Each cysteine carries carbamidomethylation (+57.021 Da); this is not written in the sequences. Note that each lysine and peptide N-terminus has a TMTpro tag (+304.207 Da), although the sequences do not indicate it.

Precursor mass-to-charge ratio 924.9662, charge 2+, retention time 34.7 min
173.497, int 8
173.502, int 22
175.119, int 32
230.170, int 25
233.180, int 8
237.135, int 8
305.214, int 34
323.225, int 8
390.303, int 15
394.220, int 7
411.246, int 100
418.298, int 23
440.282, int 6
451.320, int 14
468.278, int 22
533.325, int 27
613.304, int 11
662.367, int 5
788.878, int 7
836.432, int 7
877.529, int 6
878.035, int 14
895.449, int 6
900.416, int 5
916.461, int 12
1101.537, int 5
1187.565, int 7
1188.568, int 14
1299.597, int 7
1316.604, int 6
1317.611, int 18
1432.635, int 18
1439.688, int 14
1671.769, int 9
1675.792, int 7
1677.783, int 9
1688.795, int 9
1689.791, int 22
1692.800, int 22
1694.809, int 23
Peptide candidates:
1. IDESSLTGESDHVR (99%)
PTMs: only the fixed ones
Elemental formula: C70[13C]7H126N20[15N]2O30
Monoisotopic mass: 1847.9186 Da
Error: -0.4 ppm
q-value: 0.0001
Organism: Rattus norvegicus
Measured neutral mass: 1847.918 Da
Explained peaks: y(1) at 175.12; HV internal at 237.14; intact tag at 305.21; a(1) at 390.30; y(3)-NH3 at 394.22; y(3) at 411.25; b(1) at 418.30; b(2) at 533.33; y(5) at 613.30; b(3) at 662.37; b(5) at 836.43; y(8) at 900.42; precursor-NH3++ at 916.46; y(11) at 1187.57; y(12) at 1316.60

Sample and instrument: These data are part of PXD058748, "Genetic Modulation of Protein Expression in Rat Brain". The sample originates from Rattus norvegicus. Recorded for this sample: material: whole brain. Digestion of the proteins employed trypsin. Note that the data were acquired on Orbitrap Fusion with HCD fragmentation.